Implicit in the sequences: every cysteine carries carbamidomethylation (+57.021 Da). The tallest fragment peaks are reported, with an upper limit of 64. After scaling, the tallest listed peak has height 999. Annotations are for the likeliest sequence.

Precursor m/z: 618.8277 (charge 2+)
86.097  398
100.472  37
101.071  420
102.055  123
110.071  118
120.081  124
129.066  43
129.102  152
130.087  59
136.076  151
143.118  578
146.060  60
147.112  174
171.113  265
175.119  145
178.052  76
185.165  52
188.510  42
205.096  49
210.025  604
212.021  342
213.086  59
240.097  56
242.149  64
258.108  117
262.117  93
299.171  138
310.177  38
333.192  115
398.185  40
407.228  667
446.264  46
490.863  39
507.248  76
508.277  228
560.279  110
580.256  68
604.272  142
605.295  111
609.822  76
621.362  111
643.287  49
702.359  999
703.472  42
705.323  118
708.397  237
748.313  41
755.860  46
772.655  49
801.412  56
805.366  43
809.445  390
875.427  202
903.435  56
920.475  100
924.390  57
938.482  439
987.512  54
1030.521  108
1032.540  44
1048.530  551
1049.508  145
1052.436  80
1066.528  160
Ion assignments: Imm-L/I 86.097, Imm-Q 101.071, Imm-E 102.055, y(1)-H2O 129.102, y(1)-NH3 130.087, Imm-Y 136.076, a(2) 143.118, y(1) 147.112, b(2) 171.113, internal-QE-H2O 240.097, internal-LQ 242.149, internal-QE 258.108, b(3) 299.171, y(2) 310.177, y(3) 407.228, y(4) 508.277, precursor-H2O++ 609.822, y(5) 621.362, y(6) 708.397, y(7) 809.445, y(8)-H2O 920.475, y(8) 938.482, y(9)-H2O 1048.530, y(9)-NH3 1049.508, y(9) 1066.528
Call: GLQETSLTPYK
ID confidence: firm
PTMs: none
Error: +0.9 ppm
Share of listed intensity explained: 56%
Cleavages seen: 9 of 10
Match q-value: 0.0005
Order not shown by the fragments: G1-L2

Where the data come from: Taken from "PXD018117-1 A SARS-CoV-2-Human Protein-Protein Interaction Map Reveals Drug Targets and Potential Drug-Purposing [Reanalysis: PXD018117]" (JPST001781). enzyme=trypsin. Tandem mass spectra were obtained on Q Exactive Plus.